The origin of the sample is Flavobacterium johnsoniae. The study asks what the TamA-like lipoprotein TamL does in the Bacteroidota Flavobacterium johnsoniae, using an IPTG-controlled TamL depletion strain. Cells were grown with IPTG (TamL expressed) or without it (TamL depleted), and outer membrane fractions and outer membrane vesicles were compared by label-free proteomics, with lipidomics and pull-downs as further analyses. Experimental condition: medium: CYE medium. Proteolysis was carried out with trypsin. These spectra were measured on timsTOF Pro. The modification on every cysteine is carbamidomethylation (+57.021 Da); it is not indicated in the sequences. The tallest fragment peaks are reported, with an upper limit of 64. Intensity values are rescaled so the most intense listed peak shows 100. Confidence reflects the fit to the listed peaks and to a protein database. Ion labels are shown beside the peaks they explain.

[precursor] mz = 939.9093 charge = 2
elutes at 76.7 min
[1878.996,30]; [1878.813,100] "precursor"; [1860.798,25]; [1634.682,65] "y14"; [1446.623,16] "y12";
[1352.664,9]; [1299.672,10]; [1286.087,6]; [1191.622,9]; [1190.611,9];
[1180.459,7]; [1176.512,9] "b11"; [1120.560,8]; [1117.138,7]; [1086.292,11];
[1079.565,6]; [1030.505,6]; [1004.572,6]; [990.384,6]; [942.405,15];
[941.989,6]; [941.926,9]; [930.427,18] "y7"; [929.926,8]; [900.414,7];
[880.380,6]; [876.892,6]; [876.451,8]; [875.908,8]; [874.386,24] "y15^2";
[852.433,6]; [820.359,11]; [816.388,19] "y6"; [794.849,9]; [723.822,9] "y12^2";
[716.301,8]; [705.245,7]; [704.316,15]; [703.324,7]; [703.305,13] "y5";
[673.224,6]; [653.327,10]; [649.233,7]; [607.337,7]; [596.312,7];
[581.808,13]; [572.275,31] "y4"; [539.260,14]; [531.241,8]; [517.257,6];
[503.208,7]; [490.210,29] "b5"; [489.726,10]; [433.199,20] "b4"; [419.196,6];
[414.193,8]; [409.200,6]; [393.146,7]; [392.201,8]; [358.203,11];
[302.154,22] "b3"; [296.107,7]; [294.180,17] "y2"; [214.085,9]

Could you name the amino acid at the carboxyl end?
It is lysine (K).

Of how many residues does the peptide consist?
It contains 16 residues.

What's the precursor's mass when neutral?
1877.804 Da; that is (m/z − 1.00728) times 2.

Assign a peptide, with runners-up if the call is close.
MIGMGSDEQNLMDYFK
Probability: 0.99

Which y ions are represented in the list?
y2, y4, y5, y6, y7, y12, y14 and y15.

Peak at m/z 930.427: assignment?
The annotation at m/z 930.427 is y7, which stands for the last 7 residues (NLMDYFK), charge 1+.